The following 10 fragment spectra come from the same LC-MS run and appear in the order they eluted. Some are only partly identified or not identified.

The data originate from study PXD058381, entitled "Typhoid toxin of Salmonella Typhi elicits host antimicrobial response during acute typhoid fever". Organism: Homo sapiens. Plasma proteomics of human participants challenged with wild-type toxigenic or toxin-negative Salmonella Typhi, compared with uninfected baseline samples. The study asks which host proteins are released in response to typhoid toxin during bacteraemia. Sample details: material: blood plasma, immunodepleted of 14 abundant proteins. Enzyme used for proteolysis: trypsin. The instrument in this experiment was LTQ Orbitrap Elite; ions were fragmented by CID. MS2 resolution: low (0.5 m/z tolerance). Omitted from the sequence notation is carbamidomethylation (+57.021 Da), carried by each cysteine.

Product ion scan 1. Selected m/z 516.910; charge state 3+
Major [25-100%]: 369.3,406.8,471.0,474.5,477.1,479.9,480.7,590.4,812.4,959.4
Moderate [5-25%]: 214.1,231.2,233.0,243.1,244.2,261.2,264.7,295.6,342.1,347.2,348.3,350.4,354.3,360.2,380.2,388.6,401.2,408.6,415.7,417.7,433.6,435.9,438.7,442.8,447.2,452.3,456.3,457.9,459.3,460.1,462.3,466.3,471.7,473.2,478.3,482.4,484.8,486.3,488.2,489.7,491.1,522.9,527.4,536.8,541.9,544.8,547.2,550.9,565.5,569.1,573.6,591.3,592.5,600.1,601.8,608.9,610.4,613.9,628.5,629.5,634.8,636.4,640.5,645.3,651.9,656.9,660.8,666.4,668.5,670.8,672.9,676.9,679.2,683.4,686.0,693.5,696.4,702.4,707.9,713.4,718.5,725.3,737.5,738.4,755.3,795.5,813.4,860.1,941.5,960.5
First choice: VNKDD(-18.01)EEFIESNK
Confidence: tentative, 40%
Next best: VNKD(-18.01)DEEFIESNK - doubtful, 35%; VNKDDE(-18.01)EFIESNK - doubtful, 10%
What each peak is, taking the likeliest candidate: b2 214.1; y2-NH3 244.2; y2 261.2; b3 or b6^2 342.1; y3 348.3; y6^2 369.3; b7^2 406.8; y4-H2O 459.3; y4 477.1; y4 isotope 478.3; b9^2 536.8; y5 590.4; y5 isotope 591.3; y11^2 668.5; b6 683.4; y12^2 725.3; y6 737.5; y6 isotope 738.4; b7 812.4; b7 isotope 813.4; b8-H2O 941.5; b8 959.4; b8 isotope 960.5

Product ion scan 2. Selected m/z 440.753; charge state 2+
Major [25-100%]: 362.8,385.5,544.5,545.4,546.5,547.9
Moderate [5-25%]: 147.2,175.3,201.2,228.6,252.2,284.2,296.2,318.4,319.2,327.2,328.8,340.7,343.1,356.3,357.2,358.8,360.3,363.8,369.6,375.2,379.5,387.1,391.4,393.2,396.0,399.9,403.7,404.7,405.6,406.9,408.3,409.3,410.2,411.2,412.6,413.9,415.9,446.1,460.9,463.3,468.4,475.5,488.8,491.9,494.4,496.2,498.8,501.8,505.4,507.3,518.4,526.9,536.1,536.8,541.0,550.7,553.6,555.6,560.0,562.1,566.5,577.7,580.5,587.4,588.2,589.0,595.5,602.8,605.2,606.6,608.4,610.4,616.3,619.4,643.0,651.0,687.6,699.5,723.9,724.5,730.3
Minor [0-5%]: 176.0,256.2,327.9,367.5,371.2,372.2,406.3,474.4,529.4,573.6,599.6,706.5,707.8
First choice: KPHLETR
Confidence: doubtful, 30%
Next best: RFSTLTR - doubtful, 30%
What each peak is, taking the likeliest candidate: y1 175.3; y4 518.4; b5-H2O 587.4; b6 706.5

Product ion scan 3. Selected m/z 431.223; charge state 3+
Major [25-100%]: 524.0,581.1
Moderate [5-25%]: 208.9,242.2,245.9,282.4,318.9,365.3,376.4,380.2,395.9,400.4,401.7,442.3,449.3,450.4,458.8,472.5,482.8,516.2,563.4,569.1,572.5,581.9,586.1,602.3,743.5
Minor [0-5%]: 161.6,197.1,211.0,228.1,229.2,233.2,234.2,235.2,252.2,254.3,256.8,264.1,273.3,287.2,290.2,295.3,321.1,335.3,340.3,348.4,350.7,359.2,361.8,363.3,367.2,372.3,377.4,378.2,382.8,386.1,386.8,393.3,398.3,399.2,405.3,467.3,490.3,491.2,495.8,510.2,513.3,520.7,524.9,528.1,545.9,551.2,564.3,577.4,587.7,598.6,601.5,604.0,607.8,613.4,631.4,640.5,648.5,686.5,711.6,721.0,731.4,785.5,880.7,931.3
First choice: MNFRPGVLSS(+27.99)R
Confidence: leaning, 75%
Next best: MNFRPGVLS(+27.99)SR - doubtful, 10%
What each peak is, taking the likeliest candidate: b2 or y4^2 245.9; b7^2 401.7; y4 490.3; y9^2 524.0; y10^2 581.1; y7 743.5

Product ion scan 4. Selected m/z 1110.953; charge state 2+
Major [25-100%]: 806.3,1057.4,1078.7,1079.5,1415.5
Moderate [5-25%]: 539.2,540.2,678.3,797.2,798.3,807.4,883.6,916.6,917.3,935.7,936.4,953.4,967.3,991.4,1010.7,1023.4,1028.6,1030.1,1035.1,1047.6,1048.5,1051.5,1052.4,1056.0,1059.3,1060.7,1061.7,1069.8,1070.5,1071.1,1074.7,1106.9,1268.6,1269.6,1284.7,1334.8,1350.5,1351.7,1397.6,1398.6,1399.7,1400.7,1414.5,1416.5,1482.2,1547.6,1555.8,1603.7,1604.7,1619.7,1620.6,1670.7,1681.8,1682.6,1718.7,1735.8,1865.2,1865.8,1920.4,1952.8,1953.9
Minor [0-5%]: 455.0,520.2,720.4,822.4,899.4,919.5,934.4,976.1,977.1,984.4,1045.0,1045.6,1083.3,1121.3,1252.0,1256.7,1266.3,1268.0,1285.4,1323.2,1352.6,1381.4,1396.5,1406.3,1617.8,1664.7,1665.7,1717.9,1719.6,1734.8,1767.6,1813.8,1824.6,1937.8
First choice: MHSM(+15.99)N(+0.98)GFMYGNQPGLTMCK
Confidence: confident, 98%
Modifications: oxidation on M4 and deamidation on N5; Explained intensity: 34%
What each peak is: y4 539.2; y7 806.3; y7 isotope 807.4; y8-NH3 917.3; y8 934.4; b8-NH3 936.4; b8 953.4; y9 1048.5; y11 1268.6; y11 isotope 1269.6; b12-H2O 1397.6; b12-H2O isotope 1398.6; y12 1399.7; y12 isotope 1400.7; b12 1415.5; b12 isotope 1416.5; y14 1603.7; y14 isotope 1604.7; b15-H2O 1664.7; b15 1682.6; y15 1718.7; y15 isotope 1719.6; y16 1865.8; y17 1952.8; y17 isotope 1953.9

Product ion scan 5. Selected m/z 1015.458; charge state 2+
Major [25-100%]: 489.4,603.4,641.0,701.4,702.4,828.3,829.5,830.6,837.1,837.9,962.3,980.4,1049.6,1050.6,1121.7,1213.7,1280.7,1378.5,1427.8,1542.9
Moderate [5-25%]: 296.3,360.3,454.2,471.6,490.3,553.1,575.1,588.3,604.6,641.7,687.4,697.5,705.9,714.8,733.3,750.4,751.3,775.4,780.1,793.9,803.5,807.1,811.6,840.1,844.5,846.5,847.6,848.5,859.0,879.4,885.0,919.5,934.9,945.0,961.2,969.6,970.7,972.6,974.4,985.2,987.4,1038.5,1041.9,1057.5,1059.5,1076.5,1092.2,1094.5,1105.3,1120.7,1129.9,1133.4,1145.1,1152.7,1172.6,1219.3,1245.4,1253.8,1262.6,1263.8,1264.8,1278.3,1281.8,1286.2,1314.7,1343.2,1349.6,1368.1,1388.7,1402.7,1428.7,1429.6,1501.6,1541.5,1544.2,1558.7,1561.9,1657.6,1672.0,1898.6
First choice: (+27.99)-ITDNMFCAGYKPDEGKR
Confidence: fairly confident, 90%
Modifications: formylation on the N-terminus; Explained intensity: 43%
What each peak is: y3 360.3; b4-H2O 454.2; y4 489.4; y4 isotope 490.3; b5 603.4; b5 isotope 604.6; y11^2 641.0; y6 701.4; y6 isotope 702.4; b6-NH3 733.3; b6 750.4; y13^2 780.1; y7-H2O 811.6; y7 829.5; y7 isotope 830.6; y14^2 837.1; y16^2 945.0; b9 1038.5; y9 1049.6; y9 isotope 1050.6; y10 1120.7; y11 1280.7; y11 isotope 1281.8; y12 1427.8; y12 isotope 1428.7; y13 1558.7

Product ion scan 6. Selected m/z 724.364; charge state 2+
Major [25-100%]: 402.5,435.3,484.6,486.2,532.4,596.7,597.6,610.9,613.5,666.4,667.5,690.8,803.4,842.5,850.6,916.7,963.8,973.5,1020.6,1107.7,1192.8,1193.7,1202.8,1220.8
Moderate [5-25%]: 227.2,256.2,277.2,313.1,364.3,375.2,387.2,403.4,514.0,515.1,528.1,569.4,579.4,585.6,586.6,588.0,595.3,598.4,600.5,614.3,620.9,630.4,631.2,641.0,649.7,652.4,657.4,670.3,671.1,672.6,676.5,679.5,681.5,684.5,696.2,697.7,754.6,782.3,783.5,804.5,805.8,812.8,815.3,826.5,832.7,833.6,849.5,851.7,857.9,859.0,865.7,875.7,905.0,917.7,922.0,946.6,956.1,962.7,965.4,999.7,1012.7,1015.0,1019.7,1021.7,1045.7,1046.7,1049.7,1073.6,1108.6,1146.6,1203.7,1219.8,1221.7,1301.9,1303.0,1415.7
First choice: (+27.99)-VQFELHYQEVK
Confidence: leaning, 65%
What each peak is: b2 256.2; y3 or a3 375.2; y6^2 402.5; b4 532.4; y9^2 596.7; y5 666.4; y6 803.4; y6 isotope 804.5; y7 916.7; y7 isotope 917.7; y8 1045.7; y8 isotope 1046.7; b8 1073.6; y9 1192.8; y9 isotope 1193.7; b9 1202.8; b9 isotope 1203.7; b10 1301.9; b10 isotope 1303.0

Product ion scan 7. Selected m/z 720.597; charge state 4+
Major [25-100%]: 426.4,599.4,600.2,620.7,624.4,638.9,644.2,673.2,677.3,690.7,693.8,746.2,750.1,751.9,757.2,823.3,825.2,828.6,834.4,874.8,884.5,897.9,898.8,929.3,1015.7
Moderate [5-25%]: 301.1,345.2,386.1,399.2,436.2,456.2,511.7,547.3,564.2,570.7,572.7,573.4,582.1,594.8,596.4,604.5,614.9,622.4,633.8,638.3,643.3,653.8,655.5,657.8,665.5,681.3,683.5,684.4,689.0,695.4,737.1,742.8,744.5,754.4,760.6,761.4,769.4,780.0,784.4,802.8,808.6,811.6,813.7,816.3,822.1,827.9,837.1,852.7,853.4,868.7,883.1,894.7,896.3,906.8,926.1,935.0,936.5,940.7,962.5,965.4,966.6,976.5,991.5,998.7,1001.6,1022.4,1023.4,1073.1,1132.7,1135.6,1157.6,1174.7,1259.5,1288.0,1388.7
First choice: SSTSPDRIFFHLNAVALGDGGHYTCR isolated at M+1
Confidence: leaning, 70%
Next best: SSTSPDRIFFHLN(+0.98)AVALGDGGHYTCR - doubtful, 15%
What each peak is, taking the likeliest candidate: b4-H2O 345.2; y3 436.2; y4 599.4; b11^2 638.3; b19^3 677.3; y13^2 689.0; y14^2 746.2; b13^2 751.9; b15^2 837.1; b17^2 929.3; y8 965.4; y8 isotope 966.6; b9 991.5; y9 1022.4; y10 1135.6; b12 1388.7

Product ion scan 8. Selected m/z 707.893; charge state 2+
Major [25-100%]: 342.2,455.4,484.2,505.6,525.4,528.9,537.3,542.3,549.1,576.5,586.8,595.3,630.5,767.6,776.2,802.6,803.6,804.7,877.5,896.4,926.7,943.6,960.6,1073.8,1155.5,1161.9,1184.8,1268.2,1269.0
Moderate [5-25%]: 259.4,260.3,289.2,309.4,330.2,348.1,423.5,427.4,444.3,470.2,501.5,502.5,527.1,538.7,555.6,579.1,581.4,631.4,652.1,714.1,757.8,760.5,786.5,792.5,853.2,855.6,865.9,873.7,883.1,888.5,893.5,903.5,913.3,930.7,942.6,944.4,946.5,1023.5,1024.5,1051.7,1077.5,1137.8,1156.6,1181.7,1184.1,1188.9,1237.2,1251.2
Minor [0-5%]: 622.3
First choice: (+27.99)-IAELSATAQEIIK
Confidence: fairly confident, 90%
Modifications: formylation on the N-terminus; Explained intensity: 33%
What each peak is: y2 260.3; b3 342.2; a4 427.4; b4 455.4; y4 502.5; b5 542.3; y5 630.5; y5 isotope 631.4; y7 802.6; y7 isotope 803.6; y8-H2O 855.6; y8 873.7; y9-H2O 942.6; y9 960.6; b10-H2O 1024.5; y10 1073.8; b11-H2O 1137.8; b11 1155.5; b11 isotope 1156.6; b12 1269.0

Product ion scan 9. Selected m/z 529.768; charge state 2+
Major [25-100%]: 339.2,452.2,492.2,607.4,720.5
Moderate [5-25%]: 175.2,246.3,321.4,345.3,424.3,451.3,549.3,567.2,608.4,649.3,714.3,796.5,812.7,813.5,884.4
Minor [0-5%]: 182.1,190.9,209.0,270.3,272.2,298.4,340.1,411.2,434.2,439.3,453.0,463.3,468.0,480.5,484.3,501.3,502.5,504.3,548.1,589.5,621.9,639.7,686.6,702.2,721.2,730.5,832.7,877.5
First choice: (+27.99)-YFIDFVAR
Confidence: fairly confident, 90%
Modifications: formylation on the N-terminus; Explained intensity: 78%
What each peak is: y1 175.2; y2 246.3; b2 339.2; y3 345.3; a3 424.3; b3 452.2; y4 492.2; b4-H2O 549.3; b4 567.2; y5-H2O 589.5; y5 607.4; y5 isotope 608.4; b5 714.3; y6 720.5; b6 813.5; b7 884.4

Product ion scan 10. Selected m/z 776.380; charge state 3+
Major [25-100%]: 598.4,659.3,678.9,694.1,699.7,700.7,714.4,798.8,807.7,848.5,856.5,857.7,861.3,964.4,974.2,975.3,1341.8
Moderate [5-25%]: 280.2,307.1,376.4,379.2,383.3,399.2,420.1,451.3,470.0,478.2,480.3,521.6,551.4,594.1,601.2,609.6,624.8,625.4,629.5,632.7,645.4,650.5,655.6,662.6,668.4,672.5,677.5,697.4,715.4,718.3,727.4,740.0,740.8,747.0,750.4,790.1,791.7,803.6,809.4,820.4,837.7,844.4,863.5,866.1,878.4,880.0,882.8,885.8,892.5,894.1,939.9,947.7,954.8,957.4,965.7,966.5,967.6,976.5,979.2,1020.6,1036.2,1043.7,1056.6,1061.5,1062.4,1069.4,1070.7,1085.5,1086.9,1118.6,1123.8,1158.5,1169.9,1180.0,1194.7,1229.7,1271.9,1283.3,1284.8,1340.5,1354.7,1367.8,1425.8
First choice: (+27.99)-NDNDNIFLSPLSISTAFAMTK
Confidence: leaning, 80%
What each peak is: y3 379.2; b5 601.2; y6 668.4; y13^2 677.5; b6 714.4; b6 isotope 715.4; y15^2 807.7; b7-NH3 844.4; y8 856.5; b7 861.3; b16^2 866.1; b8-NH3 957.4; y10 1056.6; b9 1061.5; b9 isotope 1062.4; b10 1158.5